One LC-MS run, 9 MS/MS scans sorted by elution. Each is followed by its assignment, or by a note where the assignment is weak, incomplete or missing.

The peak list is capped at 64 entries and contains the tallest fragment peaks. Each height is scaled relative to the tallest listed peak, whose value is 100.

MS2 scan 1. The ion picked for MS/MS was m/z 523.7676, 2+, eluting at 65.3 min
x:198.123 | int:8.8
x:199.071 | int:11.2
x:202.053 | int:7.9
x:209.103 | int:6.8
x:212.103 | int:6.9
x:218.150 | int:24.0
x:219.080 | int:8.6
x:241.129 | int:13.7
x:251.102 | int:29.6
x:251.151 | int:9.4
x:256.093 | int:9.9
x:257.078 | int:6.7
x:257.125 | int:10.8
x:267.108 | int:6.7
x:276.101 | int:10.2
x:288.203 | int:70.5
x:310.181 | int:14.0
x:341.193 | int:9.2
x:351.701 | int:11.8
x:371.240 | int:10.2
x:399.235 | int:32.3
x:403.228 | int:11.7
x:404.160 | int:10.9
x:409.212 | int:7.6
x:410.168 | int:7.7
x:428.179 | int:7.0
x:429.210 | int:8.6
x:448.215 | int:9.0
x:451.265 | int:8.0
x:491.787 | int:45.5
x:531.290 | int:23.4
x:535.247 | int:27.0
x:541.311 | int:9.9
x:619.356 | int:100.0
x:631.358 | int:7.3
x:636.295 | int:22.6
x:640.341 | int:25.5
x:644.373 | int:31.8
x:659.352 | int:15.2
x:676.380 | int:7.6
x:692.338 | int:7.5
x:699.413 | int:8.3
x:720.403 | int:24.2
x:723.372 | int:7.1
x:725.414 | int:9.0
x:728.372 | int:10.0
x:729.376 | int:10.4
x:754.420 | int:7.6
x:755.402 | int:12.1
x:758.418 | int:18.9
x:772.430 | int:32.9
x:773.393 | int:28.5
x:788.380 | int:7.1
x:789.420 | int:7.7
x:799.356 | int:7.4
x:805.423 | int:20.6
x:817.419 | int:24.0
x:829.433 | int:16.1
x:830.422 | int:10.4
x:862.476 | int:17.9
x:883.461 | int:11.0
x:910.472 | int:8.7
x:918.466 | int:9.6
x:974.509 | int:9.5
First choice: GATD(-h2o)TPAYLR
Reliability: 85%
Also possible: none close
Chemical formula: C46H71N13O15
Calculated monoisotopic mass: 1045.5193 Da
Error: +1.3 ppm
Organism: Chlorobaculum tepidum
Fragment annotation:
212.10,b3-H2O
288.20,y2
310.18,y5++
351.70,y6-H2O++
409.21,y7++
410.17,b5-H2O
428.18,b5
451.27,y3
619.36,y5
720.40,y6
817.42,y7
918.47,y8

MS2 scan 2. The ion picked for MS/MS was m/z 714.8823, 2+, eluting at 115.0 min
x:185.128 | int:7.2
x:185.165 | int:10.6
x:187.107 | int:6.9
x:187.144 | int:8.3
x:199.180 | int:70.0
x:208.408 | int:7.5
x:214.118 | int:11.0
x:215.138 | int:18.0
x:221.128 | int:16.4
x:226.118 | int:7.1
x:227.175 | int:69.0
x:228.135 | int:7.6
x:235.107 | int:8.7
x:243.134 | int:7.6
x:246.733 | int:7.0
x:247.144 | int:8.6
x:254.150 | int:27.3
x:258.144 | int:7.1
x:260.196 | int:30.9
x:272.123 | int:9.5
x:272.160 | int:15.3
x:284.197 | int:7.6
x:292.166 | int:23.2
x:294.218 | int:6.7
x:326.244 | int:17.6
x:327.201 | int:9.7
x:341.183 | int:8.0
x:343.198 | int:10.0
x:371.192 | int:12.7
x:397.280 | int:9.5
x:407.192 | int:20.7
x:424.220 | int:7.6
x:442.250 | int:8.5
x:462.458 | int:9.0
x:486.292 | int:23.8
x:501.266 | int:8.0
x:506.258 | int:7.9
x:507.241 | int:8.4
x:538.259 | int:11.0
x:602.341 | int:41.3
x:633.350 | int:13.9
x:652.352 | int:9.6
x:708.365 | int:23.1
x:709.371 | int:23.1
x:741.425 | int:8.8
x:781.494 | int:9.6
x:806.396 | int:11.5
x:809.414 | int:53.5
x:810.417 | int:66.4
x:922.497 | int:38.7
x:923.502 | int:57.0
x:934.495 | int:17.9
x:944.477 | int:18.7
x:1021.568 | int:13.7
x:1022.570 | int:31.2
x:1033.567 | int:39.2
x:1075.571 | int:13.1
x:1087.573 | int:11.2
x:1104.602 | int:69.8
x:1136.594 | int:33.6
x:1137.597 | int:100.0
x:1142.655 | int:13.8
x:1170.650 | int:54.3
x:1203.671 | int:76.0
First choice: YKDVITGLSFER via the M+1 peak
Reliability: 99%
Also possible: none close
Chemical formula: C65H102N16O20
Calculated monoisotopic mass: 1426.7456 Da
Organism: Chlorobaculum tepidum
Fragment annotation:
292.17,b2
407.19,b3
506.26,b4
538.26,y4
708.37,y6
709.37,y6 isotope
809.41,y7
810.42,y7 isotope
922.50,y8
923.50,y8 isotope
1021.57,y9
1022.57,y9 isotope
1136.59,y10
1137.60,y10 isotope

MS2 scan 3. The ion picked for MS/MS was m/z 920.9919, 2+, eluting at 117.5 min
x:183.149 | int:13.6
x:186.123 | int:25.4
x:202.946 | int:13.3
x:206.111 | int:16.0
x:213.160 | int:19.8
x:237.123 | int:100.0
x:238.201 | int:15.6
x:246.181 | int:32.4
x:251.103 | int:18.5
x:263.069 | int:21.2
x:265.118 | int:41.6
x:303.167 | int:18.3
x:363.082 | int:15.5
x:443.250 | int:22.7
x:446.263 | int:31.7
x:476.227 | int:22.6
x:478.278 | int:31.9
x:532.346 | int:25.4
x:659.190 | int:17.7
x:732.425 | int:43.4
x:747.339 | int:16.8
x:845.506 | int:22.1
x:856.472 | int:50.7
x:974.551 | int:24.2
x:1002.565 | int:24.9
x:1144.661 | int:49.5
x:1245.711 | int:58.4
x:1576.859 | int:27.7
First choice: TYSSGVTGLEIAESIGKK via the M+1 peak
Reliability: 90%
Also possible: none close
Chemical formula: C80H134N20O29
Calculated monoisotopic mass: 1838.9626 Da
Organism: Chlorobaculum tepidum
Fragment annotation:
186.12,internal GK
237.12,a2
251.10,internal YS
265.12,b2
532.35,y5
732.43,y7
845.51,y8
974.55,y9
1144.66,y11
1245.71,y12

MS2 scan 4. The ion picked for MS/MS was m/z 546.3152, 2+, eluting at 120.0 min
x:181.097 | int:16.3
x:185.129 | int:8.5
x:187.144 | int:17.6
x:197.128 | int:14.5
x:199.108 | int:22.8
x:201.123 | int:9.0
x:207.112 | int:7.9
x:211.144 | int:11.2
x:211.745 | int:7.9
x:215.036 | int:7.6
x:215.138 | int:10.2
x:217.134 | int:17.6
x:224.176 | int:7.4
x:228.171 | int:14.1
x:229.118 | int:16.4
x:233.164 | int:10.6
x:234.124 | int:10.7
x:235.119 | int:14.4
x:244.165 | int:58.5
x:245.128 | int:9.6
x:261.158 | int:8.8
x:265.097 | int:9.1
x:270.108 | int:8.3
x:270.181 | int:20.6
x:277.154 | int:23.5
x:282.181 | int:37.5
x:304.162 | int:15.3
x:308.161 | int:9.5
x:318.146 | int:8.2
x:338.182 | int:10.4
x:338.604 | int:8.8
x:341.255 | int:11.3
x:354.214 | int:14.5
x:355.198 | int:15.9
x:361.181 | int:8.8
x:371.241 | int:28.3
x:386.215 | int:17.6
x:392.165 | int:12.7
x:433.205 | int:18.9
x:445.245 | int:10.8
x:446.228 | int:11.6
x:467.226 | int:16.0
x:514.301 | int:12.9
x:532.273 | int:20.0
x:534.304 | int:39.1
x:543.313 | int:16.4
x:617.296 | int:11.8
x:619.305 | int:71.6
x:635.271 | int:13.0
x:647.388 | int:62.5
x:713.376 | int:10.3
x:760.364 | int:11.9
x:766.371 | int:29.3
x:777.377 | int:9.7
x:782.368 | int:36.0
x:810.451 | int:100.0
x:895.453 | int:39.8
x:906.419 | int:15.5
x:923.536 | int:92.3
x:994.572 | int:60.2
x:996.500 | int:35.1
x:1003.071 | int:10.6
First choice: PALYLYPVR
Reliability: 99%
Also possible: none close
Chemical formula: C54H82N12O12
Calculated monoisotopic mass: 1090.6175 Da
Error: -1.5 ppm
Organism: Chlorobaculum tepidum
Fragment annotation:
282.18,b3
354.21,y3-NH3
371.24,y3
445.25,b4
534.30,y4
647.39,y5
810.45,y6
923.54,y7
994.57,y8

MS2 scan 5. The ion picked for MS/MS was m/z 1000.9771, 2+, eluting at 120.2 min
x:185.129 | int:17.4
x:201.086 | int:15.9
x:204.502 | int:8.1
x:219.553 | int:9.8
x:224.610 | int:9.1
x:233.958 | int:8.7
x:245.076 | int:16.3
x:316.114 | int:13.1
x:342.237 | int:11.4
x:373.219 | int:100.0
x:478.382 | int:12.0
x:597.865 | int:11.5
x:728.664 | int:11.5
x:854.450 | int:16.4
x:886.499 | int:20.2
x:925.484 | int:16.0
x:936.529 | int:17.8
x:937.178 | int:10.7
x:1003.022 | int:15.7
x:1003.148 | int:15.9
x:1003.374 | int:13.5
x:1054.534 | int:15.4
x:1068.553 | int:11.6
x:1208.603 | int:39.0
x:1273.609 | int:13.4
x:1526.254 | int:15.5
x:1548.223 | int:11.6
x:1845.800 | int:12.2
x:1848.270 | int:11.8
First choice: IAEDEGIAM(ox)EAGHWDLVK via the M+1 peak
Reliability: 60%
Also possible: none close
Fragment annotation:
185.13,b2
342.24,y3-NH3
854.45,y7
925.48,y8
1054.53,y9
1208.60,y11-CH4SO

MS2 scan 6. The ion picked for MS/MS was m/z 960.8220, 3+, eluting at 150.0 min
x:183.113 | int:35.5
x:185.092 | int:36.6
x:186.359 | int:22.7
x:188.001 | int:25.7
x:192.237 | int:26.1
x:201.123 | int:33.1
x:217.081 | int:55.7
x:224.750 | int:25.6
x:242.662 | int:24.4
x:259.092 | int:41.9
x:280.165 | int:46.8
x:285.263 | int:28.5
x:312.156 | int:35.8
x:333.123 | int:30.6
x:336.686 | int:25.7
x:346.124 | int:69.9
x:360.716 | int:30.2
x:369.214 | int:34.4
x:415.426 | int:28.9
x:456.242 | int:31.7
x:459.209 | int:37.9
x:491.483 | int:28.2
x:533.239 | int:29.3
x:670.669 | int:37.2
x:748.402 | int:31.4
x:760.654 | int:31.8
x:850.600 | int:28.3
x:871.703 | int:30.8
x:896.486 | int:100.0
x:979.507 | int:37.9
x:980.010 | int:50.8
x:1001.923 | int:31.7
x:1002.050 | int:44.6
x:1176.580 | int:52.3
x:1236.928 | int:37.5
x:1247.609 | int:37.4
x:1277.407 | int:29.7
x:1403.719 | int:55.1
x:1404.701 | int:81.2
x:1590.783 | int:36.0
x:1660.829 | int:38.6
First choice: LSEEVYSLPSIASVGVAAHEAGHALQDK via the M+2 peak
Reliability: 90%
Also possible: none close
Chemical formula: C126H200N34O43
Calculated monoisotopic mass: 2877.4509 Da
Organism: Chlorobaculum tepidum
Fragment annotation:
183.11,b2-H2O
201.12,b2
312.16,b3-H2O
346.12,internal SEE
369.21,internal PSIA
456.24,internal PSIAS
459.21,b4
979.51,y20++
980.01,y20++ isotope
1176.58,y11
1247.61,y12
1660.83,y17

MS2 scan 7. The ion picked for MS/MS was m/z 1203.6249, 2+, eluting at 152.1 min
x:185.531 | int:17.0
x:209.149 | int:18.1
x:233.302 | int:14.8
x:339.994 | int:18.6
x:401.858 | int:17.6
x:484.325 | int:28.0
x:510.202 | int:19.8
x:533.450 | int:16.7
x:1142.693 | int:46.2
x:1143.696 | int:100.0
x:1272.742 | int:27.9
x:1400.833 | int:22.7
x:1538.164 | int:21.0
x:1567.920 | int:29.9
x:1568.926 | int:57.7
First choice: SFSDNTADPAKEPSFILTPLVR via the M+1 peak
Reliability: 60%
Also possible: none close
Fragment annotation:
484.33,y4
1142.69,y10
1143.70,y10 isotope
1567.92,y14
1568.93,y14 isotope

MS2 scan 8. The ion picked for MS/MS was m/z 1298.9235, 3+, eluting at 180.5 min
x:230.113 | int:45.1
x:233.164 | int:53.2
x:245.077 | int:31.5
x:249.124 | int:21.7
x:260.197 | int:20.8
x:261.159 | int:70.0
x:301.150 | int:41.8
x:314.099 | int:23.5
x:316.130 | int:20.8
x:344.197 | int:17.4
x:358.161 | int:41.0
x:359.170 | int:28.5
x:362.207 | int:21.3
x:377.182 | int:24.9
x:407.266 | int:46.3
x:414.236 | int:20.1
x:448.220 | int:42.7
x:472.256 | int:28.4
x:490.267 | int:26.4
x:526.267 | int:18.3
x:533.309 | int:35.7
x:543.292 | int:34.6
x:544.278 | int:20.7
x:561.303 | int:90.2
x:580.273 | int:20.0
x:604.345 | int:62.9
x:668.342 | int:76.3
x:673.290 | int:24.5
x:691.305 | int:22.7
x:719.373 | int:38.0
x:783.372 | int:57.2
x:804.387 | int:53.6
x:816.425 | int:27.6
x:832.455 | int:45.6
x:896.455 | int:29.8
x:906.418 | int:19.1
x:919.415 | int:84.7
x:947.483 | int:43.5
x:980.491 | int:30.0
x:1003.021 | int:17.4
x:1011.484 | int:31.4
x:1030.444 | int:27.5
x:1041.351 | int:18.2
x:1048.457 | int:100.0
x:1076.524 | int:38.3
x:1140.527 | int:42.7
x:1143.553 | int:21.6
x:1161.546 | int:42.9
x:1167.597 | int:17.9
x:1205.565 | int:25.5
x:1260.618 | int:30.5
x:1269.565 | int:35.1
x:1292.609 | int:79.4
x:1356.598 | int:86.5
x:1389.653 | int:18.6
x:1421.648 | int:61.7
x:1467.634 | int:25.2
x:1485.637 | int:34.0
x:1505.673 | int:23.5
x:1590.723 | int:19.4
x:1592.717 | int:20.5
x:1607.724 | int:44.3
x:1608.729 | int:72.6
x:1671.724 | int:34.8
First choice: LFTQAPGTYGSQIDELVEDSAWESEEDLDNM(ox)FIK via the M+1 peak
Reliability: 95%
Also possible: none close
Chemical formula: C171H253N39O63S
Calculated monoisotopic mass: 3892.7513 Da
Organism: Chlorobaculum tepidum
Fragment annotation:
230.11,internal TQ
233.16,a2
245.08,internal DE
249.12,internal FT
260.20,y2
261.16,b2
301.15,internal TQA
316.13,internal WE
344.20,b3-H2O
358.16,internal IDE
359.17,internal FTQ-H2O
362.21,b3
377.18,internal FTQ
407.27,y3
448.22,internal FTQA
472.26,b4-H2O
490.27,b4
533.31,a5
543.29,b5-H2O
544.28,b5-NH3
561.30,b5
604.35,y5-CH4SO
668.34,y5
719.37,y6-CH4SO
783.37,y6
816.43,b8
832.46,y7-CH4SO
896.46,y7
947.48,y8-CH4SO
1011.48,y8
1076.52,y9-CH4SO
1140.53,y9
1205.57,y10-CH4SO
1269.57,y10
1292.61,y11-CH4SO
1356.60,y11
1421.65,y12-CH4SO
1467.63,y12-H2O
1485.64,y12
1607.72,y13-CH4SO
1608.73,y13-CH4SO isotope
1671.72,y13

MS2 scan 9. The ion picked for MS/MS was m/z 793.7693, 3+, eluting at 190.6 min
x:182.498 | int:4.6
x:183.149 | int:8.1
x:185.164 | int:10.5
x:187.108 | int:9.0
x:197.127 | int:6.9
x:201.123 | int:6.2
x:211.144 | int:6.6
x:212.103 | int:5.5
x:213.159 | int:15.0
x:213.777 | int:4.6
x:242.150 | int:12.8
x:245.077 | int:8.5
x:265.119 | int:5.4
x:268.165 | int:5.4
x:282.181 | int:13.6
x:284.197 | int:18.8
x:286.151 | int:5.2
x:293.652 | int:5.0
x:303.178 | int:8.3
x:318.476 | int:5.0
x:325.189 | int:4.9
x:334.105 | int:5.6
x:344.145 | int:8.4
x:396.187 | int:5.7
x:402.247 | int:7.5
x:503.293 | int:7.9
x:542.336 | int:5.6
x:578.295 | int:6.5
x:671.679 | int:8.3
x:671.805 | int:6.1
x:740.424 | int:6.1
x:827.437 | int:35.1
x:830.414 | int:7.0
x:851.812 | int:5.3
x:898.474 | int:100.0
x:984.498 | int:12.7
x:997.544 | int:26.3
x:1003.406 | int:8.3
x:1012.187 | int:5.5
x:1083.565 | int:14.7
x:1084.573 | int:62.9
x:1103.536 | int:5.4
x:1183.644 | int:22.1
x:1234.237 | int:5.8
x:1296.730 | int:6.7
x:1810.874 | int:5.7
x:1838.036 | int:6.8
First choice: GALSQALVDEVIVSVAD(-h2o)GAVTVQR
Reliability: 35%
Also possible: none close
Fragment annotation:
185.16,internal LV-CO
187.11,internal VS
201.12,internal LS
213.16,internal LV
242.15,b3
245.08,internal DE
284.20,internal ALV
286.15,y2-NH3
303.18,y2
344.15,internal VDE
402.25,y3
503.29,y4
740.42,b8
827.44,y8
898.47,y9
984.50,b10
997.54,y10
1083.57,b11
1084.57,y11
1183.64,y12
1296.73,y13

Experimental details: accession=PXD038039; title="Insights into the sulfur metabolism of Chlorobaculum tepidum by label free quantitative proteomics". The sample was obtained from Chlorobaculum tepidum TLS. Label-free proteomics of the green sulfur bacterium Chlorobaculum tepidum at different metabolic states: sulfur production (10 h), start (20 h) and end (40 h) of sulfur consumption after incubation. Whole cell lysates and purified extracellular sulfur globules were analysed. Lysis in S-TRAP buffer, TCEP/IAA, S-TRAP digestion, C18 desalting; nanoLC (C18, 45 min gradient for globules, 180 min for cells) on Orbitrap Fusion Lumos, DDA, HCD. The sample: material: whole cell lysate; time: 40 hours post incubation. Peptides were generated by digestion with trypsin. Dissociation method: HCD.